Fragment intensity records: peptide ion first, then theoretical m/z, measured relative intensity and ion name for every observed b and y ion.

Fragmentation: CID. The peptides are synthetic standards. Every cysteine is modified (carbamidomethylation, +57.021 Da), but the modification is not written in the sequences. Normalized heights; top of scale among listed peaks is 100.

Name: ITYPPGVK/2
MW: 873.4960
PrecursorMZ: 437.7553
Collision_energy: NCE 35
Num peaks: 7
215.1390 36 b2
330.6894 12 y6++
378.2024 2 b3
400.2554 1 y4
497.3082 30 y5
660.3715 100 y6
761.4192 10 y7

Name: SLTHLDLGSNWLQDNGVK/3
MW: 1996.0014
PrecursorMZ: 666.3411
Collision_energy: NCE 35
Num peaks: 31
303.2027 4 y3
330.6692 4 y6++
387.2112 11 y7++
417.2456 10 y4
419.2269 1 b8++
439.2299 2 b4
462.7429 3 b9++
480.2509 18 y8++
519.7643 5 b10++
532.2725 30 y5
537.2723 10 y9++
552.3140 3 b5
580.7884 4 y10++
609.2991 7 y11++
612.8040 100 b11++
660.3311 43 y6
733.3754 26 b13++
773.4152 72 y7
780.4250 11 b7
790.8888 6 b14++
837.4465 5 b8
847.9103 9 b15++
876.4210 4 b16++
898.9500 1 y16++
924.4785 7 b9
925.9552 38 b17++
959.4945 10 y8
1038.5215 19 b10
1073.5375 2 y9
1224.6007 9 b11
1337.6848 2 b12

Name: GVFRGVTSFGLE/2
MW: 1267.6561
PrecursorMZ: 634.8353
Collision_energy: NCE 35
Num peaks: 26
261.1445 6 y2
304.1656 2 b3
318.1660 14 y3
359.2057 1 b7++
402.7218 1 b8++
460.2667 9 b4
465.2344 16 y4
476.2560 2 b9++
483.2562 3 y9++
504.7667 12 b10++
517.2881 3 b5
552.2664 55 y5
556.7904 7 y10++
561.3087 100 b11++
606.3246 85 y11++
616.3566 72 b6
653.3141 20 y6
717.4042 30 b7
752.3825 2 y7
804.4363 26 b8
809.4039 5 y8
951.5047 44 b9
965.5051 3 y9
1008.5261 31 b10
1112.5735 2 y10
1121.6102 24 b11

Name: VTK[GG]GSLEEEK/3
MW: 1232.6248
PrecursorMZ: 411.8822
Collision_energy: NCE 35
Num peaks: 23
147.1128 3 y1
201.1234 15 b2
222.1343 2 b3++
267.6239 4 y4++
276.1554 11 y2
294.1610 3 b5++
324.1660 14 y5++
350.7030 10 b6++
367.6820 4 y6++
396.1927 3 y7++
405.1980 17 y3
443.2613 2 b3
479.7456 5 b8++
500.2827 4 b4
517.2617 100 y8++
534.2406 40 y4
544.2669 2 b9++
567.7855 44 y9++
587.3148 5 b5
647.3246 10 y5
700.3988 4 b6
734.3567 1 y6
791.3781 3 y7

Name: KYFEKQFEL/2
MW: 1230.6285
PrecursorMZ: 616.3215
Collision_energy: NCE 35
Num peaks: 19
261.1445 4 y2
292.1656 13 b2
397.2082 10 y6++
408.2129 7 y3
412.7187 4 b6++
439.2340 14 b3
486.2529 12 b7++
536.2715 6 y4
550.7742 100 b8++
552.2740 4 y8++
568.2766 29 b4
664.3665 25 y5
696.3715 25 b5
793.4091 16 y6
824.4301 19 b6
940.4775 59 y7
971.4985 25 b7
1100.5411 3 b8
1103.5408 77 y8